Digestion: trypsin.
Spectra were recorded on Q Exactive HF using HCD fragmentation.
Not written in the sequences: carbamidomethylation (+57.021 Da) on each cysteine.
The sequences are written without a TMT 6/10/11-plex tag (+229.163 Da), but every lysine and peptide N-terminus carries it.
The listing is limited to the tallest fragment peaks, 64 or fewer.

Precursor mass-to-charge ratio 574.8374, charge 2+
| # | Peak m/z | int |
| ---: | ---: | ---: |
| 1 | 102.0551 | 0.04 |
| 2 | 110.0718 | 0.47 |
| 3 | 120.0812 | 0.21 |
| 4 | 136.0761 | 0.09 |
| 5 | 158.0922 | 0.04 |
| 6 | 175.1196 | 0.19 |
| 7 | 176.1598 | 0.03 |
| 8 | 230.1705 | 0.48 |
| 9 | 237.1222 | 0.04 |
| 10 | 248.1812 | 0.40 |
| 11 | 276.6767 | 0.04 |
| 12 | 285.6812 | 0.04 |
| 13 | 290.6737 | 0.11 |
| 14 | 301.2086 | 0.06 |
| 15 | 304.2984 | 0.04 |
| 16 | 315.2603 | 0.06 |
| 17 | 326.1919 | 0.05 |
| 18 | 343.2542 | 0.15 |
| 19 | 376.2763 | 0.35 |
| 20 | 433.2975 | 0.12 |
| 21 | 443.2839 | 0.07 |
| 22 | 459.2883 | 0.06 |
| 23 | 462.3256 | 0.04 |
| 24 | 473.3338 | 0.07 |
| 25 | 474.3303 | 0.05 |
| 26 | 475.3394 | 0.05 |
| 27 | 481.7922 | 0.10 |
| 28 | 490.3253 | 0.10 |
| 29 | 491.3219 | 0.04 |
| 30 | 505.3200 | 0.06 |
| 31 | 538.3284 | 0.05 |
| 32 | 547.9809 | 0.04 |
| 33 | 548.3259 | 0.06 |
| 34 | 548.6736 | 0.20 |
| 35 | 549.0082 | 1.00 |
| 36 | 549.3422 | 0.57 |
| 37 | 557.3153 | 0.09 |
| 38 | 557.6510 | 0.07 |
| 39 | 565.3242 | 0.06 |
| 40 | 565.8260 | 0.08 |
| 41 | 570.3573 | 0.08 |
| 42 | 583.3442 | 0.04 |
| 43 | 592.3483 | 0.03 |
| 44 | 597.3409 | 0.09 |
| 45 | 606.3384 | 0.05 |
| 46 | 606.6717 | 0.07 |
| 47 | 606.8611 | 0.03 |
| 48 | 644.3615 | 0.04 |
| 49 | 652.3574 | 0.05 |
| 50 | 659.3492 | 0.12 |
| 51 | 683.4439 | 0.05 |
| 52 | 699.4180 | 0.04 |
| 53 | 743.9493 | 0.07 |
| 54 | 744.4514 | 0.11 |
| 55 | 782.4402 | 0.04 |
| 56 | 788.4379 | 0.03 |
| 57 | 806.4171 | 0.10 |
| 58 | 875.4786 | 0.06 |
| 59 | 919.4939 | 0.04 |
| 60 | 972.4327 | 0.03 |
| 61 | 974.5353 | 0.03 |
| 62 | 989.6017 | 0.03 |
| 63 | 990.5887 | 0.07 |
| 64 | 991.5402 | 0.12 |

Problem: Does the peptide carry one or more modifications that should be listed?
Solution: The answer is no.

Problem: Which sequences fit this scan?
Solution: LFPSGGSVR [0.99]

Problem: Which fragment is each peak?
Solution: 120.0812 = immonium F; 158.0922 = y1-NH3; 175.1196 = y1; 230.1705 = tag ion; 315.2603 = a1; 343.2542 = b1; 462.3256 = a2; 490.3253 = b2; 565.8260 = precursor-H2O++; 659.3492 = y7; 788.4379 = b6; 806.4171 = y8; 875.4786 = b7; 974.5353 = b8

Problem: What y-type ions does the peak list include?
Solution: y1, y7 and y8.